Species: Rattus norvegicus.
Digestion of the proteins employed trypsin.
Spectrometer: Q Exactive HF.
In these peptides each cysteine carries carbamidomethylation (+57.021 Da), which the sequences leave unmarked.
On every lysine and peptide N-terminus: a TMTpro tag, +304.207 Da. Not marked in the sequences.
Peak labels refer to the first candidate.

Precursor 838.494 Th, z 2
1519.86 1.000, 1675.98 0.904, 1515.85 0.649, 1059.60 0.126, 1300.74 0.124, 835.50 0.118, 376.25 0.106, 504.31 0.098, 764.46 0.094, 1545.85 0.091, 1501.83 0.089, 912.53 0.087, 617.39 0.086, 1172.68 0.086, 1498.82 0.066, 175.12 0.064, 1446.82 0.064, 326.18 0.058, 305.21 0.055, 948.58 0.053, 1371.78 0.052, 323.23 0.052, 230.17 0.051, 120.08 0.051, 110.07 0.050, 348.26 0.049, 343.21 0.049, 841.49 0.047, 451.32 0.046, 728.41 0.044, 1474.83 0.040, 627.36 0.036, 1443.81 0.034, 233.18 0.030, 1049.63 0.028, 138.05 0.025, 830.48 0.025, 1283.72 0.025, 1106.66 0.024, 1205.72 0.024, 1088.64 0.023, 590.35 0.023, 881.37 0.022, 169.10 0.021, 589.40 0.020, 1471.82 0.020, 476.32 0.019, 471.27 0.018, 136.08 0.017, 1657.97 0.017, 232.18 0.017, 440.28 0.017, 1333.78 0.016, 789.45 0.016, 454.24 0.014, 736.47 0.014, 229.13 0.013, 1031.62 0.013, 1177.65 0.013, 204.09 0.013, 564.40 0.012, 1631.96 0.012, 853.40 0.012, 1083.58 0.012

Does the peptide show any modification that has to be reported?
No, there is none to report.

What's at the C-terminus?
R = arginine.

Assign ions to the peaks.
120.08: immonium F
175.12: y1
229.13: y2-17
305.21: tag ion
326.18: y3-17
343.21: y3
348.26: a1
376.25: b1
454.24: y4-17
471.27: y4
476.32: a2
504.31: b2
589.40: a3
617.39: b3
627.36: y6
728.41: y7
736.47: a4
764.46: b4
835.50: b5
841.49: y8
912.53: y9
948.58: b6
1031.62: b7-18
1049.63: b7
1059.60: y10
1088.64: b8-18
1106.66: b8
1172.68: y11
1205.72: b9
1283.72: y12-17
1300.74: y12
1333.78: b10
1675.98: p

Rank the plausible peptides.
{"AQLFALTGVQPAR": 0.99}

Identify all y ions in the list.
y1, y3, y4, y6, y7, y8, y9, y10, y11 and y12.